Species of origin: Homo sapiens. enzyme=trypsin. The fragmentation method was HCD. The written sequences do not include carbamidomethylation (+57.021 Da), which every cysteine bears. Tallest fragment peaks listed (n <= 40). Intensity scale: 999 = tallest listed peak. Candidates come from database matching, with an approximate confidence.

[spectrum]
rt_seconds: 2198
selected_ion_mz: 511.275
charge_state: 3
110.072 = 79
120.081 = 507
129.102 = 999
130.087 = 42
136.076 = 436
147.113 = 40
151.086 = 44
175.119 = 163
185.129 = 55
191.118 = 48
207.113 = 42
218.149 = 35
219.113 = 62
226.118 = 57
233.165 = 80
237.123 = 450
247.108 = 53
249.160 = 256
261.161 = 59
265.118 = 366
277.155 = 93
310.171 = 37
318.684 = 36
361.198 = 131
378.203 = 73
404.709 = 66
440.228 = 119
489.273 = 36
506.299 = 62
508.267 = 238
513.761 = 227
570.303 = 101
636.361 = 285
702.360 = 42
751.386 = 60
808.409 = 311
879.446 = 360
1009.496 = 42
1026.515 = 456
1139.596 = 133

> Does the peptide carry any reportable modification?
No reportable modification.

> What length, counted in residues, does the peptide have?
12 amino acid residues.

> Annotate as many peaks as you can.
immonium F (120.081), immonium Y (136.076), y1 (175.119), internal FA-CO (191.118), internal FA (219.113), internal IF-CO (233.165), internal TY-CO (237.123), internal TY-H2O (247.108), internal YI-CO (249.160), internal IF (261.161), internal TY (265.118), internal YI (277.155), y4-NH3++ (310.171), y4++ (318.684), y2 (361.198), internal TYI (378.203), y6++ (404.709), y7++ (440.228), b4-NH3 (489.273), b4 (506.299), y3 (508.267), y8++ (513.761), y9++ (570.303), y4 (636.361), y11++ (702.360), y5 (751.386), y6 (808.409), y7 (879.446), y8-NH3 (1009.496), y8 (1026.515), y9 (1139.596)

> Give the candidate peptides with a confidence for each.
KTYIFAGDKFWR
How sure: confident, 99%
Alternatives: none close

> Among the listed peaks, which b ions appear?
b4.

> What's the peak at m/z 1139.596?
What appears at m/z 1139.596 is y9, namely the last 9 residues (IFAGDKFWR), charge 1+.

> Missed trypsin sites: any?
Yes: after K1 and K9 (2 in all).